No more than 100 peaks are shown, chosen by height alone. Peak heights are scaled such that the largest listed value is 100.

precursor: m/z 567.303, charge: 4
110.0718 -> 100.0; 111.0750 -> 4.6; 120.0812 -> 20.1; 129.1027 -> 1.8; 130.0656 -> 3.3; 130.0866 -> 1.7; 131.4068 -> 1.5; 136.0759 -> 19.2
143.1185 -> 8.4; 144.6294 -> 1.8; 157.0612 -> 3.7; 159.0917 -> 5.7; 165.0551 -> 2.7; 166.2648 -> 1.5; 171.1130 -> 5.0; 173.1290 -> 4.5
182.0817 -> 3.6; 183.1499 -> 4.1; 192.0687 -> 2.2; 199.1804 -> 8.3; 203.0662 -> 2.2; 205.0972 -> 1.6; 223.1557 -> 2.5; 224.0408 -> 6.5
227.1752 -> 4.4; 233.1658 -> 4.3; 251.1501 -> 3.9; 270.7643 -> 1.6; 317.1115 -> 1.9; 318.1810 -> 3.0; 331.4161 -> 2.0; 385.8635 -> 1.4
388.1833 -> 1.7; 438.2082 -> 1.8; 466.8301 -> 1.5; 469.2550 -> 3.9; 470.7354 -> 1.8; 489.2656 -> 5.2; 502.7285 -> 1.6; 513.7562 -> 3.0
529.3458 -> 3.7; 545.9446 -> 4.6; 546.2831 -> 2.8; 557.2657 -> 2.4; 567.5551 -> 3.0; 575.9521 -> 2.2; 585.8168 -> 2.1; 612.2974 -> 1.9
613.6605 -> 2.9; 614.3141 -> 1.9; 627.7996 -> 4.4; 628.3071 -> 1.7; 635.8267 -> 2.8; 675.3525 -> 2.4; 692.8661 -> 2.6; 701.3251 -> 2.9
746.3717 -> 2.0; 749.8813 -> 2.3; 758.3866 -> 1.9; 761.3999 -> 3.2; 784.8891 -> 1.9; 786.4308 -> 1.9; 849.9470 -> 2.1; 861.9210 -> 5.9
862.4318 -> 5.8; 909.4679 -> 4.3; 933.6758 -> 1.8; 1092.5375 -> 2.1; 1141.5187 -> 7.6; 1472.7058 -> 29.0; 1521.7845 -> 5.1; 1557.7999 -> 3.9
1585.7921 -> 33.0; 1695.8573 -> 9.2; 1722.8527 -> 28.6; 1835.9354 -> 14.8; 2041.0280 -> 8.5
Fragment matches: 1722.8527 y15 | 171.1130 b2 +GI | 1521.7845 b14 | 761.3999 b14++ | 129.1027 y1-H2O | 130.0866 y1-NH3 | 143.1185 a2 | 120.0812 imm(F) | 136.0759 imm(Y)
Matches:
1. GIPIYGFEQAVAM(ox)KENKQVK - 60%
Precursor neutral mass: 2265.183 Da

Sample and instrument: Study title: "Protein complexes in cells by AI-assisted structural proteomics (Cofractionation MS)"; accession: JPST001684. Organism(s): Bacillus subtilis subsp. subtilis str. 168. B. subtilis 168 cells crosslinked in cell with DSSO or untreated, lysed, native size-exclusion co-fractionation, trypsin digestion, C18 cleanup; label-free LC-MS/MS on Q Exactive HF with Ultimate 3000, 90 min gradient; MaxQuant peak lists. Experimental condition: strain: 168. Cleaved with trypsin.